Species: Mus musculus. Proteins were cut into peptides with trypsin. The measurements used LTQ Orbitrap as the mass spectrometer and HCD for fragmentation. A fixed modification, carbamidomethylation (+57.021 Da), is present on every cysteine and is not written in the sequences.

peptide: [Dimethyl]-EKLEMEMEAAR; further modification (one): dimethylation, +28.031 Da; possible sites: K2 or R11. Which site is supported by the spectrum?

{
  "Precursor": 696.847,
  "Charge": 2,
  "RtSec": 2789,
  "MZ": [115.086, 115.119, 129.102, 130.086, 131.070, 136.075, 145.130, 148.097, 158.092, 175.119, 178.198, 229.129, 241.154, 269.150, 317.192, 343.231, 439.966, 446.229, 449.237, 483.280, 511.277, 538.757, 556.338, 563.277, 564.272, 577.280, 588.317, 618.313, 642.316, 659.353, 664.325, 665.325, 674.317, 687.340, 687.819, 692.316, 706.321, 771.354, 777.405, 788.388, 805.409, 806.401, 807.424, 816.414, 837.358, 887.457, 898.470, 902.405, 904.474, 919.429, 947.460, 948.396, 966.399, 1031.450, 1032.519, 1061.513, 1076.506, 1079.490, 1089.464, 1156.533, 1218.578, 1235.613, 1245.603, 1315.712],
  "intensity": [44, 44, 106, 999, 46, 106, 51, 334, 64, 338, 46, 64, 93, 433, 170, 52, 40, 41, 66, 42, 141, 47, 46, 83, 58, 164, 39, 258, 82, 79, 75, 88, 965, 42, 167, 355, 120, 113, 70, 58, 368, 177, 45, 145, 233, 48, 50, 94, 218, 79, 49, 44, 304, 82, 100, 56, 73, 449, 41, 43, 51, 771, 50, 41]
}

K2, not R11, is consistent with y1 at 175.119, y8 at 966.399 and y9 at 1079.490. [Dimethyl]-EK[Dimethyl]LEMEMEAAR, modified at K2.

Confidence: highly likely
Ion assignments: a1 (130.086) | y1-NH3 (158.092) | y1 (175.119) | y2-NH3 (229.129) | y3 (317.192) | y4 (446.229) | b8(2+) (538.757) | b4 (556.338) | y5 (577.280) | y10(2+) (618.313) | y6 (706.321) | b6 (816.414) | y7 (837.358) | b7 (947.460) | y8-H2O (948.396) | y8 (966.399) | b8 (1076.506) | y9 (1079.490) | b10 (1218.578) | y10 (1235.613)